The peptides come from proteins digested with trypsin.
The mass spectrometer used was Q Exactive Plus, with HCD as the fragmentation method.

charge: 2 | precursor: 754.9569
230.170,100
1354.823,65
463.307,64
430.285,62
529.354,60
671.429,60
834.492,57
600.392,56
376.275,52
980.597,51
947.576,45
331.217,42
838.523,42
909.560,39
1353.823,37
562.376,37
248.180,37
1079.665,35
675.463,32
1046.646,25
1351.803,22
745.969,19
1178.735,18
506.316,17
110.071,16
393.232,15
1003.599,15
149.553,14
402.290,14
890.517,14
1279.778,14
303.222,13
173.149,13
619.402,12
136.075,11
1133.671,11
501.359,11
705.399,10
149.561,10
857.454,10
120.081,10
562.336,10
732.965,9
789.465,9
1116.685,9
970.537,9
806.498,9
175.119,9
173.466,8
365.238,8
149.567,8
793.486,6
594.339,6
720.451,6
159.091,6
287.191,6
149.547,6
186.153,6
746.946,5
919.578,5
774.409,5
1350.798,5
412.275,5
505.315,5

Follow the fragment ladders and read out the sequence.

The uncharged mass of the precursor at m/z 754.9569 (2+) is 1507.899 Da.

Reading from the C-terminal end, the y series starts at water plus a proton (19.018):
y1 376.275: +357.257 = K(+229.16)
y2 505.315: +129.040 = E
y3 562.336: +57.021 = G
y5 789.465: +227.129 = a gap consistent with A + R, or L/I + N, or Q + V
y6 890.517: +101.052 = T
y7 1003.599: +113.082 = L/I
y8 1116.685: +113.086 = L/I
From the last y ion up to MH+: 392.22 = Y with the terminal +229.16

b ions, from the N-terminus, starting at a proton (1.007):
b1 393.232: +392.225 = Y with the terminal +229.16
b2 506.316: +113.084 = L/I
b3 619.402: +113.086 = L/I
b4 720.451: +101.049 = T
b5 834.492: +114.041 = N
b6 947.576: +113.084 = L/I
Whole peptide (MH+, less water) minus the last b ion: 543.32 = a gap consistent with K(+229.16) + W

Calculated mass 1507.902 Da; matched peptide (tmt)-YILTNLGEK(tmt). Note that the steps do not separate L from I.

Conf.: very high
Ions assigned:
y1: 376.28
y2: 505.32
y3: 562.34
y5: 789.47
y6: 890.52
y7: 1003.60
y8: 1116.69
b1: 393.23
b2: 506.32
b3: 619.40
b4: 720.45
b5: 834.49
b6: 947.58
a1: 365.24
a5: 806.50
a6: 919.58
immonium Y: 136.08
cleaved tag: 230.17
Apparently also in the isolation window: (tmt)-TVVAAYLVSK(tmt) (2+), giving b2 430.29, y2 463.31, b3 529.35, y3 562.38, b4 600.39, b5 671.43, y4 675.46, y5 838.52, y6 909.56, y7 980.60, b8 1046.65, y8 1079.67, b9 1133.67, y9 1178.74